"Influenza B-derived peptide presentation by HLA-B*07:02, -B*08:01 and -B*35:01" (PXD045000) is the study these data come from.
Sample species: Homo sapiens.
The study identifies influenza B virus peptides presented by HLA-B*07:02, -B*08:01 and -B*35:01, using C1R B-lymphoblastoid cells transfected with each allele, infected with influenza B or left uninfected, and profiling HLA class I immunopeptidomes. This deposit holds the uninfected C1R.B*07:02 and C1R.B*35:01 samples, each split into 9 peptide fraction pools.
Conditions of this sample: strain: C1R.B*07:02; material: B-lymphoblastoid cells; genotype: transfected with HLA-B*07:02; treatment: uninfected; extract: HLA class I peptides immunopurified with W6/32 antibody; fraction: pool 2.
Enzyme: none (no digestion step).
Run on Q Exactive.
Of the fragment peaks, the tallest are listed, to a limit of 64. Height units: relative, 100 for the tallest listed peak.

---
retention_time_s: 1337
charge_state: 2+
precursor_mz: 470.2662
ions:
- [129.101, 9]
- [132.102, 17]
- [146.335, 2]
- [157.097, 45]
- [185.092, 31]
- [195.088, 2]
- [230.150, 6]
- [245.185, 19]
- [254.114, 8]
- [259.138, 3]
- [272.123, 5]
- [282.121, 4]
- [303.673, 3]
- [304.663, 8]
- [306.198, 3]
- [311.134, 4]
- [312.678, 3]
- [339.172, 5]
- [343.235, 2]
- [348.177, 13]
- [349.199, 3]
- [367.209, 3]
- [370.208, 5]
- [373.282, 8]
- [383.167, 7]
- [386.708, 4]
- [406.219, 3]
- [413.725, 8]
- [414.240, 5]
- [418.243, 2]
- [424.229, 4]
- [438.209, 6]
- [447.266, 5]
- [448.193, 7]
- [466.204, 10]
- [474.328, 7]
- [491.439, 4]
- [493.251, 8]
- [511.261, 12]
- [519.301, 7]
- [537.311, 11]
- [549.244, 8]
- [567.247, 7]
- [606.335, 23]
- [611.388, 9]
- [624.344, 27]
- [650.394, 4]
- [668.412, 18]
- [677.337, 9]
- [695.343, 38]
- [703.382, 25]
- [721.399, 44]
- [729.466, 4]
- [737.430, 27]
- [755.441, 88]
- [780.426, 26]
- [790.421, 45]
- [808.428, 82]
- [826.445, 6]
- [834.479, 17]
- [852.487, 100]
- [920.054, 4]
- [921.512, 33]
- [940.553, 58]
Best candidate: SPSGHTKLL
Confidence: 99%
Not ruled out: none found
PTMs: none
Elemental formula: C41H70N12O13
Calculated monoisotopic mass: 938.5185 Da
Mass error: -0.7 ppm
Backbone bonds with an ion: 8 of 8
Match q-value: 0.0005
Protein: Pyrroline-5-carboxylate reductase 1, mitochondrial (PYCR1, P32322)
Location: 301-309
Observed mass: 938.518 Da
Annotated peaks:
y1+: 132.102
a2+: 157.097
b2+: 185.092
int. GH: 195.088
int. TK: 230.150
y2+: 245.185
b3-H2O+: 254.114
b3+: 272.123
int. SGH: 282.121
y5++: 306.198
b4-H2O+: 311.134
b7-H2O++: 339.172
int. TKL: 343.235
b7++: 348.177
int. HTK-H2O: 349.199
int. HTK: 367.209
y3+: 373.282
int. SGHT: 383.167
int. GHTK: 424.229
a5+: 438.209
b5-H2O+: 448.193
b5+: 466.204
y4+: 474.328
b6-H2O+: 549.244
b6+: 567.247
y5+: 611.388
y6-H2O+: 650.394
y6+: 668.412
b7-H2O+: 677.337
b7+: 695.343
y7-H2O+: 737.430
y7+: 755.441
b8-H2O+: 790.421
b8+: 808.428
y8-H2O+: 834.479
y8+: 852.487